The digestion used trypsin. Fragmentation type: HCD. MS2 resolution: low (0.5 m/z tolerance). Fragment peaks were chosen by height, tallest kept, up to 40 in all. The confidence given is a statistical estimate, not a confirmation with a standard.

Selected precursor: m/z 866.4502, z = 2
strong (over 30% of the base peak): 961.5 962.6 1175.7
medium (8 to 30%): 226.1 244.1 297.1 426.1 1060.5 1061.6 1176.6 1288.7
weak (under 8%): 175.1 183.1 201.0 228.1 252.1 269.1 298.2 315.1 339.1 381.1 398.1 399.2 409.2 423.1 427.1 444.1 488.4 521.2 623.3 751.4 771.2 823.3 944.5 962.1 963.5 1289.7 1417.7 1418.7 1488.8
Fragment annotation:
| m/z | ion |
|---|---|
| 961.5 | y8+ |
| 1175.7 | y10+ |
| 1060.5 | y9+ |
| 1288.7 | y11+ |
| 297.1 | b3-H2O+ |
| 1061.6 | y9+ isotope |
| 426.1 | b4-H2O+ |
| 226.1 | b2-H2O+ |
| 1176.6 | y10+ isotope |
| 244.1 | b2+ |
| 315.1 | b3+ |
| 175.1 | y1+ |
| 944.5 | y8-NH3+ |
| 1488.8 | y13+ |
| 444.1 | b4+ |
| 751.4 | y6+ |
| 1289.7 | y11+ isotope |
| 623.3 | y5+ |
| 771.2 | b7+ |
| 423.1 | y3+ |
| 1417.7 | y12+ |
ID: ENAELDVPIQSIFTR (very strong)
Formula: C76H122N20O26; Calculated monoisotopic mass: 1730.8839 Da; Cleavages seen: 10 of 14; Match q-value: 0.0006; Neutral mass: 1730.886 Da; Cleavage: one end was not made by the enzyme; Order taken from the database: E1-N2, P8-I9, S11-I12, F13-T14